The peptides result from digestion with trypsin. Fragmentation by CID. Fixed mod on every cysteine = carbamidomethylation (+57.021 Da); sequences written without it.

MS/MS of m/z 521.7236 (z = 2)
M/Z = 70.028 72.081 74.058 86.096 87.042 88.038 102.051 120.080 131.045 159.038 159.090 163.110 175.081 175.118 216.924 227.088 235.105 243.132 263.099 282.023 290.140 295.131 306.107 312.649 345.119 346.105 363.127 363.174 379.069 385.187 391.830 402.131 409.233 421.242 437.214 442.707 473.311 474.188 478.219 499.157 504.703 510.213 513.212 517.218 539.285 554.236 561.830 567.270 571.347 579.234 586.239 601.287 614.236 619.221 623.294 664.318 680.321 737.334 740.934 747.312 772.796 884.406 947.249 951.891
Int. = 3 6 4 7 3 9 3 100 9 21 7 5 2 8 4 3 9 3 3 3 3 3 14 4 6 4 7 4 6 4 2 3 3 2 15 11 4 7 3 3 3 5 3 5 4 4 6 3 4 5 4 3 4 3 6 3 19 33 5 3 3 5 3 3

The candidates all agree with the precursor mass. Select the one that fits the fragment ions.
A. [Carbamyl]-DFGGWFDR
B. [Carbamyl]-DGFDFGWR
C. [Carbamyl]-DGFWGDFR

Choice A, [Carbamyl]-DFGGWFDR. Looking at matched b and y ions, we get 10 for A, 6 for B and 7 for C.

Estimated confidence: 0.85
What each peak is:
D immonium 88.038
F immonium 120.080
a1 131.045
b1 159.038
W immonium 159.090
y1 175.118
b2 306.107
b3-H2O 345.119
b3 363.127
y3 437.214
y7++ 442.707
parent-NH3++ 513.212
y4 623.294
y5 680.321
y6 737.334
y7 884.406